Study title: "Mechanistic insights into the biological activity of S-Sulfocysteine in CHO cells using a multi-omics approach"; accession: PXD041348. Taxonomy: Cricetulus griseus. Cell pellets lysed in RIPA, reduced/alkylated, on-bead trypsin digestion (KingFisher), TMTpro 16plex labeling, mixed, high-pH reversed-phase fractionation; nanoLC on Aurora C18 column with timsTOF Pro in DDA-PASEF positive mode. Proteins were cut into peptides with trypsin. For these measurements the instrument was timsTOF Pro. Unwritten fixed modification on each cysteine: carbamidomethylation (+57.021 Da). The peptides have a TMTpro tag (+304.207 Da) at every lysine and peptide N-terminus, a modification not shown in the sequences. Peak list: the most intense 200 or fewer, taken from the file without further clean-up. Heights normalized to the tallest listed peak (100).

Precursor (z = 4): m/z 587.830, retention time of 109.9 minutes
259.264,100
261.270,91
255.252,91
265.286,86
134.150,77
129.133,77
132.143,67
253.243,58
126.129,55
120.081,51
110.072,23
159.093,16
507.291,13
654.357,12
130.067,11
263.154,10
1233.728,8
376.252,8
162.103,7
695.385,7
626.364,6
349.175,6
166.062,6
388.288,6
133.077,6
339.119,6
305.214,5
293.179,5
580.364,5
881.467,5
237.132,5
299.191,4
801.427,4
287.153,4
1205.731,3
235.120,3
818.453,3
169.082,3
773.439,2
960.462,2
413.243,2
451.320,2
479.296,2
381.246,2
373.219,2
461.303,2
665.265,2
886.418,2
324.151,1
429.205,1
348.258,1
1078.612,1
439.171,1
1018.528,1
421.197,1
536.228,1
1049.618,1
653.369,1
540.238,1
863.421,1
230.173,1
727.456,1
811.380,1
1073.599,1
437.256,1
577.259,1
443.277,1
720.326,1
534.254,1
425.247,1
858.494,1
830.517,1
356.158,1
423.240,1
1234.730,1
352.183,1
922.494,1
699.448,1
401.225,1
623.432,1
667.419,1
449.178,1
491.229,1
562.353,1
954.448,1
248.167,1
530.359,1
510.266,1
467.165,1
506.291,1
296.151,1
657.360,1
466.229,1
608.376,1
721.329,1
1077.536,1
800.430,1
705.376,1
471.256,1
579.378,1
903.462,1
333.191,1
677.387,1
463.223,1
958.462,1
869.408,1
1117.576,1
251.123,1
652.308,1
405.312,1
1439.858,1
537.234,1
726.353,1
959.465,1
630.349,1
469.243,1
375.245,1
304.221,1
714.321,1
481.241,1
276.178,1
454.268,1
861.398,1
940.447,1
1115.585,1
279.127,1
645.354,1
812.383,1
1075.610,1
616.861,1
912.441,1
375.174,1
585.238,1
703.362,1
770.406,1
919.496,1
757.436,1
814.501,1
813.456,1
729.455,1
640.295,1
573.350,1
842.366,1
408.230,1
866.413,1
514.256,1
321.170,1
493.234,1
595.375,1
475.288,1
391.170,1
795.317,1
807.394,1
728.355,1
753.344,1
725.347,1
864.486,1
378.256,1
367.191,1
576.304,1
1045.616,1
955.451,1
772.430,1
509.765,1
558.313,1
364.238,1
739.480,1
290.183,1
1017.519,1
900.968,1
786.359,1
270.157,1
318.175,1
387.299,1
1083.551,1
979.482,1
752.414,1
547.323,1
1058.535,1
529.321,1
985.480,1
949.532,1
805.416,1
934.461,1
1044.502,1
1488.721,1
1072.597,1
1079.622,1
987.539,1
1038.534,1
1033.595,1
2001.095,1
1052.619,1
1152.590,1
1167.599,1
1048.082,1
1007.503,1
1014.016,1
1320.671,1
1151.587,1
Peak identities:
451.320,y(1)
580.364,y(2)
695.385,y(3)
881.467,y(4)
1018.528,y(5)
509.765,y(5)++
1115.585,y(6)
376.252,b(1)
507.291,b(2)
654.357,b(3)
801.427,b(4)
1233.728,b(5)
562.353,y(2)-H2O
677.387,y(3)-H2O
818.453,b(8)-H2O++
348.258,a(1)
479.296,a(2)
626.364,a(3)
1205.731,a(5)
421.197,PHW internal
439.171,HWD internal
536.228,PHWD internal
665.265,PHWDE internal
667.419,KPH internal
110.072,immonium H
120.081,immonium F
159.093,immonium W
305.214,whole tag
126.129,reporter
129.133,reporter
132.143,reporter
134.150,reporter
537.234,PHWD internal iso1
1234.730,b(5) iso1
Sequence: AMFFKPHWDEK
Probability correct: 99%
Could also be: none
Mods: only the fixed ones
Theoretical neutral mass: 2347.2969 Da
Bond coverage: 10 of 10
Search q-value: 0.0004
Precursor neutral mass: 2347.291 Da
Peptide ends: one end was not made by the enzyme
Stretches of unproven order: none